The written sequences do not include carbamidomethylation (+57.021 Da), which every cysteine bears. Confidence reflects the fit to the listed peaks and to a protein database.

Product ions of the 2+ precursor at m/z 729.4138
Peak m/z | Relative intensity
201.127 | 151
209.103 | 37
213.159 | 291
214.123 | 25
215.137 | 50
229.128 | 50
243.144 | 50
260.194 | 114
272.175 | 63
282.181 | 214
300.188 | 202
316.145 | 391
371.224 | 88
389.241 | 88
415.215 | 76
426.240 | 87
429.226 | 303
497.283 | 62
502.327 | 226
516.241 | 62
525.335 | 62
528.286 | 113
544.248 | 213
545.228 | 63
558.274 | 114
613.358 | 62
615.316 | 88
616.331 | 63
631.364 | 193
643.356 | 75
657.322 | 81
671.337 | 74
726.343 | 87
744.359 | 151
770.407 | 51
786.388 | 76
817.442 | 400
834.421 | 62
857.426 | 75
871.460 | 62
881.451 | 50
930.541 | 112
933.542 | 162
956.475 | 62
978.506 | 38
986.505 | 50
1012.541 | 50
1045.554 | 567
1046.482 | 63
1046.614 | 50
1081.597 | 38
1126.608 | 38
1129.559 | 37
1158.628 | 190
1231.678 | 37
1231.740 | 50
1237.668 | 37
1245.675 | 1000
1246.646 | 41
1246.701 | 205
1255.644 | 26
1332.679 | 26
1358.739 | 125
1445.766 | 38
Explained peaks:
y2 260.19
y3 389.24
y4 502.33
y5 631.36
y6 817.44
y7 930.54
y8 1045.55
y9 1158.63
y10 1245.68
y11 1358.74
b2 213.16
b3 300.19
y3-H2O 371.22
y5-H2O 613.36
b3-H2O 282.18
Match: VLSLDIWEIELK (99%)
Calculated mass: 1456.8177 Da; Bonds covered: 10 of 11; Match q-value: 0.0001

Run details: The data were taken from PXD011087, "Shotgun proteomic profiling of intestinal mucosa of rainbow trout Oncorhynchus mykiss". Taxon: Oncorhynchus mykiss. Sample details: material: posterior intestinal mucosa; treatment: Yersinia ruckeri biotype 1 (CSF007-82) bath exposure; time: 3 days post exposure; extract: FASP tryptic digest. The digesting enzyme was trypsin. Mass spectrometer used: TripleTOF 5600.